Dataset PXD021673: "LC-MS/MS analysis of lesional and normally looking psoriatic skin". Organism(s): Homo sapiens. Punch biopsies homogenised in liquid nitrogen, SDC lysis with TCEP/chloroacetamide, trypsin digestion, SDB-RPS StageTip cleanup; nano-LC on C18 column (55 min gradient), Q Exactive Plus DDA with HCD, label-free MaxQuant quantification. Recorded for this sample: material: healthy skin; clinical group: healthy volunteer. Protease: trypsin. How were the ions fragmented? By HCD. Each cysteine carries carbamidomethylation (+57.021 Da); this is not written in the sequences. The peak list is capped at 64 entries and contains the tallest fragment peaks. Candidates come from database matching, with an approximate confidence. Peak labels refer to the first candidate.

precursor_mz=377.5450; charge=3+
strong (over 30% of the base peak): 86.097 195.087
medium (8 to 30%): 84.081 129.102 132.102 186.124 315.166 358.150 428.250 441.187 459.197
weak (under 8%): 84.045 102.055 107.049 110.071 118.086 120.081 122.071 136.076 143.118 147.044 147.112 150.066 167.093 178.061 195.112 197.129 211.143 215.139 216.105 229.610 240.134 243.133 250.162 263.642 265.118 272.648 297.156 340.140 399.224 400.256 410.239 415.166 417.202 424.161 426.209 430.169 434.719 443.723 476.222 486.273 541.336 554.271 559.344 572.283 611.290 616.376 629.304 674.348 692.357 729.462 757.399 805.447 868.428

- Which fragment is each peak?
  y1 +I at 132.102; y5 at 559.344; b2 +GH at 195.087; b3 +Y at 358.150; b4 +T at 459.197; b5 +I at 572.283; b6 +G at 629.304; b7 +K at 757.399; b8++ +E at 443.723; y5-H2O at 541.336; b3-H2O at 340.140; b4-H2O at 441.187; b5-H2O at 554.271; b6-H2O at 611.290; b8-H2O at 868.428; b8-H2O++ at 434.719; a2 at 167.093; internal GK at 186.124; internal TI-H2O at 197.129; internal TI at 215.139; internal EI at 243.133; internal YT at 265.118; internal GKE-H2O at 297.156; internal GKE at 315.166; internal TIGK at 400.256; internal IGKE at 428.250; imm. E-H2O at 84.045; imm. K-NH3 at 84.081; imm. L/I at 86.097; imm. E at 102.055; imm. H at 110.071; imm. Y at 136.076

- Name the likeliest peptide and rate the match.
  GHYTIGKEII
Match probability: 99%
Next best: -

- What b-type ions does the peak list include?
  b2, b3, b4, b5, b6, b7 and b8.